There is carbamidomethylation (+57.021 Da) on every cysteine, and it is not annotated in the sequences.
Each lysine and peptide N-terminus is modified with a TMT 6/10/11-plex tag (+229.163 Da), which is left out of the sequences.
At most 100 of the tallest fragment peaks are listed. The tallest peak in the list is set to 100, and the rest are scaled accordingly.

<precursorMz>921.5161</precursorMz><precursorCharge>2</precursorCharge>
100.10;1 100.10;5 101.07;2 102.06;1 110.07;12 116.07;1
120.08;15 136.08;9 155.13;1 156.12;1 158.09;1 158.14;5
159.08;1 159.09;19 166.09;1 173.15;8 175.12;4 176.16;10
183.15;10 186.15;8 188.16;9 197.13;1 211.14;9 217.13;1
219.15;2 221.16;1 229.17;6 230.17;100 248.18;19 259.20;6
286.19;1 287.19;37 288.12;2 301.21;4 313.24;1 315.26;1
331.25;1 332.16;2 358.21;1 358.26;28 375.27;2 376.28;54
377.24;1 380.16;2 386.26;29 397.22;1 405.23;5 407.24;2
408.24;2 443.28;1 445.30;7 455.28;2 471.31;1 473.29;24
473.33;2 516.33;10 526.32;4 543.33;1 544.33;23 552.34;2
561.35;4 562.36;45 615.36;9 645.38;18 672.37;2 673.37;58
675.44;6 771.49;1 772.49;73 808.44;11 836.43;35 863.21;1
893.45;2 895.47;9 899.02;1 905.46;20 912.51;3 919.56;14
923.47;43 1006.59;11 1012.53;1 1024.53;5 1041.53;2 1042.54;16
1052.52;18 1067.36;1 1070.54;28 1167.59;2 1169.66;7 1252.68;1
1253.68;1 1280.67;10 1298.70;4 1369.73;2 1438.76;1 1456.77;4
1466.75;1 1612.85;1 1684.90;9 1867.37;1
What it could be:
  GVSAEYSFPLWK | 0.99
Modified residues: only the fixed ones | Molecular formula: C83[13C]8H134N16[15N]2O22 | Theoretical neutral mass: 1841.0129 Da | Precursor error: +2.6 ppm | Explained intensity: 83% | Bond coverage: 11 of 11 | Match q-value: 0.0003 | Protein match: Sorting and assembly machinery component 50 homolog (Samm50, Q8BGH2) | Position in protein: 210-221 | Neutral mass: 1841.018 Da | Order not fixed by the main ion series: none
Fragment annotation: 102.06 imm E, 120.08 imm F, 136.08 imm Y, 159.08 int. SA, 159.09 imm W, 183.15 int. PL-28, 211.14 int. PL, 230.17 cleaved tag, 259.20 a1, 287.19 b1, 288.12 int. SAE, 332.16 int. SFP, 358.21 int. FPL, 358.26 a2, 376.28 y1, 386.26 b2, 397.22 int. PLW, 445.30 a3, 455.28 b3-18, 473.29 b3, 516.33 a4, 526.32 b4-18, 544.33 b4, 562.36 y2, 645.38 a5, 673.37 b5, 675.44 y3, 772.49 y4, 808.44 a6, 836.43 b6, 895.47 a7, 905.46 b7-18, 912.51 prec-18^2, 919.56 y5, 923.47 b7, 1006.59 y6, 1042.54 a8, 1052.52 b8-18, 1070.54 b8, 1167.59 b9, 1169.66 y7, 1252.68 a10, 1253.68 a10 iso1, 1280.67 b10, 1298.70 y8, 1369.73 y9, 1438.76 y10-18, 1456.77 y10, 1466.75 b11

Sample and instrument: The sample analysed here came from Mus musculus. Conditions of this sample: strain: C57BL/6J; material: heart left ventricle. Enzyme used for proteolysis: trypsin. Tandem mass spectra were obtained on Q Exactive by means of HCD fragmentation.